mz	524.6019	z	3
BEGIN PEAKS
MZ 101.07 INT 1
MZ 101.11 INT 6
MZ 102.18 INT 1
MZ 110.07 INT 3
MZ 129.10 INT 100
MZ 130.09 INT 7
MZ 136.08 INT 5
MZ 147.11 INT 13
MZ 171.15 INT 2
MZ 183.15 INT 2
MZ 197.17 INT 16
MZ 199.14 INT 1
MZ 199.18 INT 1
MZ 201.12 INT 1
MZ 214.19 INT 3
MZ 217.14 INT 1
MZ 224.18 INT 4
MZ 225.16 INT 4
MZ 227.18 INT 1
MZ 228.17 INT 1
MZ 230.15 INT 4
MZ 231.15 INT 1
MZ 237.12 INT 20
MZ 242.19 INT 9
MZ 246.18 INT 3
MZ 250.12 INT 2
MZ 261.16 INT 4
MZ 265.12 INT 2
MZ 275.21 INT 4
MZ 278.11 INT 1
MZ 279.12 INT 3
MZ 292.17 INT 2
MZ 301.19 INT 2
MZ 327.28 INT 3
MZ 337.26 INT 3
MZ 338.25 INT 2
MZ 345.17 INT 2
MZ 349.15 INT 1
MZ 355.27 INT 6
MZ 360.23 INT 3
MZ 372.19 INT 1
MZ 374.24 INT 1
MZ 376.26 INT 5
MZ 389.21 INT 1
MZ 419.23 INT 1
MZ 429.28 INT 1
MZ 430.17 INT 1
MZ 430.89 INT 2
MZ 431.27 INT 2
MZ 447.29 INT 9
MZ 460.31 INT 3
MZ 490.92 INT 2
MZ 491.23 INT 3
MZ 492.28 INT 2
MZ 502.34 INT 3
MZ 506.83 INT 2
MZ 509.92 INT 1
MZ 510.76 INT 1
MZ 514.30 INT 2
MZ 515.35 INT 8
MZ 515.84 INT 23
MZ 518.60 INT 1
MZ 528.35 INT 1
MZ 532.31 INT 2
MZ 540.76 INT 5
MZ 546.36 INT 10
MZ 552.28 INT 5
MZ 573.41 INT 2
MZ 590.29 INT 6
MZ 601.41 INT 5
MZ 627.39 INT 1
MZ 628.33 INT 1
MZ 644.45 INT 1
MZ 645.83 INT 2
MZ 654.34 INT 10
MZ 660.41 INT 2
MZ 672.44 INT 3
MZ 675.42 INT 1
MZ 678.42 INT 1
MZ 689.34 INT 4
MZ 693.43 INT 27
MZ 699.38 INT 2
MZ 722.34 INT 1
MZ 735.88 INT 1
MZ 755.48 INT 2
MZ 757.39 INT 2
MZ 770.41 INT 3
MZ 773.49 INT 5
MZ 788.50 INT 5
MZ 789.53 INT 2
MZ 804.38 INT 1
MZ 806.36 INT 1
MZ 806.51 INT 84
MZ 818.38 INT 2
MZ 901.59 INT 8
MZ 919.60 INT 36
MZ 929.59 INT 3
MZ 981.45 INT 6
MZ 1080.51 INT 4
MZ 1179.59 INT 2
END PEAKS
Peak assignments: 147.11 y1 +K, 261.16 y2 +N, 389.21 y3 +Q, 552.28 y4 +Y, 689.34 y5 +H, 345.17 y5^2, 818.38 y6 +E, 981.45 y7 +Y, 491.23 y7^2, 1080.51 y8 +V, 540.76 y8^2, 1179.59 y9 +V, 590.29 y9^2, 654.34 y10^2 +K, 735.88 y11^2 +Y, 490.92 y11^3, 265.12 b2 +TY, 492.28 b4 +KV, 510.76 b8^2, 129.10 y1-H2O, 130.09 y1-NH3, 372.19 y3-NH3, 645.83 y10-NH3^2, 237.12 a2, 518.60 precursor-H2O^3, 101.07 immonium Q, 101.11 immonium K, 110.07 immonium H, 136.08 immonium Y
Best match: TYKVVYEHYQNK
Confidence: 0.99
PTMs: none
Chemical formula: C73H106N18O21
Theoretical neutral mass: 1570.7780 Da
Share of listed intensity explained: 38%
Backbone bonds with an ion: 11 of 11
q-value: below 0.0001
Organism: Cellulophaga lytica
Another precursor seems to contribute: KILFVATKK (2+), giving 242.19 b2, 275.21 y2, 355.27 b3, 376.26 y3, 447.29 y4, 502.34 b4, 546.36 y5, 601.41 b5, 693.43 y6, 773.49 b7, 806.51 y7, 901.59 b8, 919.60 y8

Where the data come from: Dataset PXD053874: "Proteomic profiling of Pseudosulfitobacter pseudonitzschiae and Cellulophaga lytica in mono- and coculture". The study covers Cellulophaga lytica and Pseudosulfitobacter pseudonitzschiae. The sample: material: cells from agar colonies; medium: RMAR agar (1.2% agar). Digestion enzyme: trypsin. MS instrument: Orbitrap Exploris 480 | fragmentation: HCD.